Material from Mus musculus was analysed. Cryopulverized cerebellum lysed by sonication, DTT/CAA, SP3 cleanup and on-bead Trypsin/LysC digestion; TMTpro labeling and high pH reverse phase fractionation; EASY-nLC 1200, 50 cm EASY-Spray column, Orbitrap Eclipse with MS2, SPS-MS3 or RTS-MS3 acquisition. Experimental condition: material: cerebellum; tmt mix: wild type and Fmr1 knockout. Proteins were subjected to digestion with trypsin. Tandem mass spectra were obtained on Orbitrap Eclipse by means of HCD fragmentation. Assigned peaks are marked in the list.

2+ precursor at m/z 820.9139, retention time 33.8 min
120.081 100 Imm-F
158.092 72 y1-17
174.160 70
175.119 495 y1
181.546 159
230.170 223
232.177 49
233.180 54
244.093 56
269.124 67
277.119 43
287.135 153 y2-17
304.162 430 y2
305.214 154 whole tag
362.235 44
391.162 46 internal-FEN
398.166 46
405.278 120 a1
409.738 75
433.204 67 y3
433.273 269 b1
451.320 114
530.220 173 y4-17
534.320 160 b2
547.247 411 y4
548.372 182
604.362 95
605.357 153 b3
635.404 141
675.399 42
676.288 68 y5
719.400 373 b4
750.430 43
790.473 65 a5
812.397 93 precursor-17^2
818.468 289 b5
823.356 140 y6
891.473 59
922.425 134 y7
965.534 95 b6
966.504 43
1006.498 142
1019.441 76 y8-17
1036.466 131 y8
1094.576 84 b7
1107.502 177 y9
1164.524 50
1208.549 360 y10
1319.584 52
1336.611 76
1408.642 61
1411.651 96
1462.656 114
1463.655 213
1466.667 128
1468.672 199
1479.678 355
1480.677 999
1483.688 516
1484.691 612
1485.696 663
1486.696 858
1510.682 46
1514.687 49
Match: (+304.21)-QTANVFENEER - 99%
Mods: a TMTpro tag on the N-terminus | Elemental formula: C63[13C]7H110N18[15N]2O25 | Precursor error: +0.4 ppm | Intensity explained: 42% | Bond coverage: 10 of 10 | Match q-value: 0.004 | Protein's organism: Mus musculus | Cleavage: one end was not made by the enzyme